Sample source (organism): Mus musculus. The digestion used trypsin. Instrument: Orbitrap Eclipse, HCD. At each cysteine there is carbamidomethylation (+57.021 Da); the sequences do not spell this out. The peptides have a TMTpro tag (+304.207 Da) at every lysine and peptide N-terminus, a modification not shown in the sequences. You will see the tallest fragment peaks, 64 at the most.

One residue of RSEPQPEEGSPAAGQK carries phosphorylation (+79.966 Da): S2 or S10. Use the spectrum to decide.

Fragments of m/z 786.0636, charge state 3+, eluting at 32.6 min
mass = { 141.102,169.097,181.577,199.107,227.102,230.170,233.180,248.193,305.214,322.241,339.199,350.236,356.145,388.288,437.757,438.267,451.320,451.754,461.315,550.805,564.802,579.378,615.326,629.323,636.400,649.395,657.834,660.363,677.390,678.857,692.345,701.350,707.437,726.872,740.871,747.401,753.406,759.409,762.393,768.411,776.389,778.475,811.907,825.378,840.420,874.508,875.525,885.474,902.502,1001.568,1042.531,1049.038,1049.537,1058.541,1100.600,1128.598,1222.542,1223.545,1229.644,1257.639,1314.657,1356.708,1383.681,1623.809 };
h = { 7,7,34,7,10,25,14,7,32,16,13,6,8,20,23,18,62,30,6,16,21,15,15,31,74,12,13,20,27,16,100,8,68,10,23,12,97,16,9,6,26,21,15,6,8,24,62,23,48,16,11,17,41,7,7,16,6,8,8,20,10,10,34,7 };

b5^2 at 451.754, b8^2 at 629.323 and b5 at 902.502: consistent with S10, not with S2. S10 is the modified position, so the peptide reads RSEPQPEEGS[+79.9663]PAAGQK.

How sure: 0.99
Peak labels: 141.102 [internal-PA-28]; 169.097 [internal-PA]; 199.107 [internal-EP-28]; 227.102 [internal-EP]; 305.214 [whole tag]; 339.199 [b3^2]; 356.145 [internal-PEE]; 438.267 [y6^2]; 451.320 [y1]; 451.754 [b5^2]; 461.315 [b1]; 564.802 [b7^2]; 579.378 [y2]; 629.323 [b8^2]; 636.400 [y3]; 649.395 [a3]; 657.834 [b9^2]; 660.363 [b3-17]; 677.390 [b3]; 678.857 [y11-98^2]; 692.345 [b10-98^2]; 707.437 [y4]; 740.871 [b11-98^2]; 753.406 [prec-98^3]; 776.389 [b12-98^2]; 778.475 [y5]; 811.907 [b13-98^2]; 825.378 [b12^2]; 840.420 [b14-98^2]; 874.508 [a5]; 875.525 [y6]; 885.474 [b5-17]; 902.502 [b5]; 1001.568 [y8-98]; 1042.531 [y7]; 1100.600 [a7]; 1128.598 [b7]; 1229.644 [a8]; 1257.639 [b8]; 1314.657 [b9]; 1356.708 [y11-98]; 1383.681 [b10-98]